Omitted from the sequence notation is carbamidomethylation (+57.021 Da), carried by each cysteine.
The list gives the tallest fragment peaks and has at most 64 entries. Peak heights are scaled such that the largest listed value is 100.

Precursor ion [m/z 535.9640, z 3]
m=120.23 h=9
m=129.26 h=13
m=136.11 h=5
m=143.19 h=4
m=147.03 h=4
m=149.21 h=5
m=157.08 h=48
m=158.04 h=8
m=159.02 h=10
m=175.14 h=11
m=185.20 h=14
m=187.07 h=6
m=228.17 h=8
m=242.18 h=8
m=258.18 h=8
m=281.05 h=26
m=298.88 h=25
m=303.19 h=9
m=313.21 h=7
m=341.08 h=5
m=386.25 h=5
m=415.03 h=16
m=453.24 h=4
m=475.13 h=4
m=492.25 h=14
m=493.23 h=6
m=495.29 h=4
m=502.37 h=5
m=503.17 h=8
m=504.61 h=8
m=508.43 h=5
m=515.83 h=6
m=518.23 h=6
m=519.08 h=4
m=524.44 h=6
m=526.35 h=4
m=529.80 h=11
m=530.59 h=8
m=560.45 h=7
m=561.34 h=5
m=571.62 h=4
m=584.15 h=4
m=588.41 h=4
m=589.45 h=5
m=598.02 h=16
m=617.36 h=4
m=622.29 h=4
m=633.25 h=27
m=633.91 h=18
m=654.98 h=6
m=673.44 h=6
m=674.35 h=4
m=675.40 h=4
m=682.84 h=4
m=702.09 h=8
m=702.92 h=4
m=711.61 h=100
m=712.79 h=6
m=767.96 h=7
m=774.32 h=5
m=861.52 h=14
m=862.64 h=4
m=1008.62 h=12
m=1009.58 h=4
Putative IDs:
1. ALGVAWFSVDKEKR	99%
Molecular formula: C74H116N20O20
Theoretical neutral mass: 1604.8675 Da
Mass error: +1.7 ppm
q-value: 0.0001
Source protein: Alpha-2-macroglobulin family protein (KEC54_08140, A0AAX3WL24)
Location: 981-994
Measured neutral mass: 1604.870 Da
Stretches of unproven order: S8-V9, K11-E12
Fragment matches:
120.23 imm(F)
157.08 a2 or y1-H2O
159.02 imm(W)
175.14 y1
185.20 b2
242.18 b3
281.05 y4++
303.19 y2
313.21 a4
560.45 y4
598.02 y9++
633.25 y10++
675.40 y5
682.84 y11++
711.61 y12++
767.96 y13++
861.52 y7
862.64 y7 iso1
1008.62 y8
1009.58 y8 iso1

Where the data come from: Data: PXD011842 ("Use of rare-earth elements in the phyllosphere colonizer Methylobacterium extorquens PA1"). Sample: Methylorubrum extorquens PA1. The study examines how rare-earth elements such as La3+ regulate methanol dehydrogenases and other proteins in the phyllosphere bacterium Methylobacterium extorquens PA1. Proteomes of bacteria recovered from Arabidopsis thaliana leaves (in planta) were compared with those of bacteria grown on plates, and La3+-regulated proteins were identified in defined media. Experimental condition: strain: PA1; material: bacterial cells; setting: in planta (Arabidopsis thaliana phyllosphere). The protein sample was treated with trypsin for digestion. Instrument: Orbitrap Fusion, HCD. Low-resolution MS/MS; allow 0.5 m/z on fragment masses.